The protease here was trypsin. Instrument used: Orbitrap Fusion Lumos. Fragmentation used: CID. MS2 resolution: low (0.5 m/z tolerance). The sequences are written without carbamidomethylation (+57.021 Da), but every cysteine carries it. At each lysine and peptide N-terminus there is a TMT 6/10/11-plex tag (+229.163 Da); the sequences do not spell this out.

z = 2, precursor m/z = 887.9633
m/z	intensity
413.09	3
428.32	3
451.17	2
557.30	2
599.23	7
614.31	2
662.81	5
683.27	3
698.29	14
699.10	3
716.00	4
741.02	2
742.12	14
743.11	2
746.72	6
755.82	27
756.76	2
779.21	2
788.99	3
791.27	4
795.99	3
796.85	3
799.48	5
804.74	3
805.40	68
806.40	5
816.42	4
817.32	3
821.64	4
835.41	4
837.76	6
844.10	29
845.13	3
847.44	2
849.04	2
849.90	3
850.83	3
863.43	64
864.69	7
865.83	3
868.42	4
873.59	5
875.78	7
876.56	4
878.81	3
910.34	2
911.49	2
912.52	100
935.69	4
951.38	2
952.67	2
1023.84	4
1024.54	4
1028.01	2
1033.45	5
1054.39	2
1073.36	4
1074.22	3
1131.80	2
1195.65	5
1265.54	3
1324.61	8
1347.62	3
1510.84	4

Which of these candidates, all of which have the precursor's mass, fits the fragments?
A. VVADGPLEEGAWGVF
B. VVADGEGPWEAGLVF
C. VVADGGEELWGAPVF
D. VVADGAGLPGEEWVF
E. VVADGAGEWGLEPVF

Best fit: D
Ion matches (b and y): 4 for A, 5 for B, 5 for C, 12 for D and 8 for E.

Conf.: 0.99
Explained peaks:
| m/z | ion |
|---|---|
| 428.32 | b2 |
| 451.17 | y3 |
| 614.31 | b4 |
| 799.48 | b7 |
| 863.43 | y7 |
| 912.52 | b8 |
| 1033.45 | y9 |
| 1195.65 | b11 |
| 1324.61 | b12 |
| 1347.62 | y13 |
| 1510.84 | b13 |